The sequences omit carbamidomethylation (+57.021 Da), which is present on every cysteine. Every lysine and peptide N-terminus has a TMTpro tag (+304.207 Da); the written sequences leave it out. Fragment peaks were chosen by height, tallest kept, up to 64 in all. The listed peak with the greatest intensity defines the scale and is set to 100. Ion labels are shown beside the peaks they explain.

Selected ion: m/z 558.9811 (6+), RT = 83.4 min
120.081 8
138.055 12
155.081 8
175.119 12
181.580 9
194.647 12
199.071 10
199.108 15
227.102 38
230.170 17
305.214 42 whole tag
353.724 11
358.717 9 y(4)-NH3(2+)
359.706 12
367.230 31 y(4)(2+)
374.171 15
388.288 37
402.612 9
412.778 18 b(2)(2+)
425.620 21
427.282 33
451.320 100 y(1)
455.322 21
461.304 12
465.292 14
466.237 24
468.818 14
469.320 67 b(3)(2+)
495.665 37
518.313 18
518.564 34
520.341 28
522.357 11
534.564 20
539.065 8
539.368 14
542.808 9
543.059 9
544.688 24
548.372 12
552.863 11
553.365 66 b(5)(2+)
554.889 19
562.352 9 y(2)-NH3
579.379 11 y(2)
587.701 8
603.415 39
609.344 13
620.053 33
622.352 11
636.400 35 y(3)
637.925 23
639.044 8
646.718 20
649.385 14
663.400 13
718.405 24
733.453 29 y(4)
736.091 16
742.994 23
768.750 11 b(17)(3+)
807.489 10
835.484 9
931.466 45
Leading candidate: KSLPAPVAQRPDS[Phospho]PGGGLQAPGQK
Reliability: 90%
Formula: C126[13C]21H246N35[15N]6O44P
Calculated mass: 3347.8537 Da
Intensity explained: 32%
Bonds covered: 8 of 23
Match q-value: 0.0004
Source protein: Intracellular hyaluronan-binding protein 4 (HABP4, Q5JVS0)
Protein's organism: Homo sapiens
Precursor neutral mass: 3347.843 Da
Order taken from the database: K1-S2, P4-A5, P6-G17, L18-A20

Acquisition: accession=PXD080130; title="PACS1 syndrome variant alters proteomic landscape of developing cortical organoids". The sample was prepared from Homo sapiens. Sample conditions: material: cortical organoids. Enzyme: trypsin. Setup: Orbitrap Fusion Lumos, HCD.